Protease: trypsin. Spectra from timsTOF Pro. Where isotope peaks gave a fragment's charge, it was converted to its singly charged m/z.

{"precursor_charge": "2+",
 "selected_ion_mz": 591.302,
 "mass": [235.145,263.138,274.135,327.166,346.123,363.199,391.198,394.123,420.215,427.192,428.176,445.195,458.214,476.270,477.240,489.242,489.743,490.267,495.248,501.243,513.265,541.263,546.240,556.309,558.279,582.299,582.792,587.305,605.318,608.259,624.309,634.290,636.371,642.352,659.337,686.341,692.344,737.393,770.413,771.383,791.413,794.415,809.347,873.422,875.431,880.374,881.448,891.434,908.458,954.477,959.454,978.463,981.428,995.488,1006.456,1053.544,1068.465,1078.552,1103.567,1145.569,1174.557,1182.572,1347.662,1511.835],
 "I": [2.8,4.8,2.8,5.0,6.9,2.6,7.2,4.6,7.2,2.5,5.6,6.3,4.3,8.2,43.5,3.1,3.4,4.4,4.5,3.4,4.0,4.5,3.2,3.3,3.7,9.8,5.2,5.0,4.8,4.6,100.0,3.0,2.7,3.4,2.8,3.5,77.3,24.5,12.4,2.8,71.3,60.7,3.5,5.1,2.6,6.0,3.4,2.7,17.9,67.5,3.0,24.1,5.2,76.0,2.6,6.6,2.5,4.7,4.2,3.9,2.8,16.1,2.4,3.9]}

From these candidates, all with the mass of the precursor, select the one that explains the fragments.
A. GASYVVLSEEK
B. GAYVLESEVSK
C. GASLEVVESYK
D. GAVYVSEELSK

The answer is D, GAVYVSEELSK. The b and y ion matches total 2 for A, 3 for B, 1 for C and 8 for D.

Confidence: 90%
Assigned peaks: internal SEE = 346.123; b4 = 391.198; internal VSEE = 445.195; y4 = 476.270; b5 = 490.267; prec-H2O^2 = 582.299; prec-NH3^2 = 582.792; y5-H2O = 587.305; y5 = 605.318; y6 = 692.344; y7 = 791.413; y8 = 954.477; y9 = 1053.544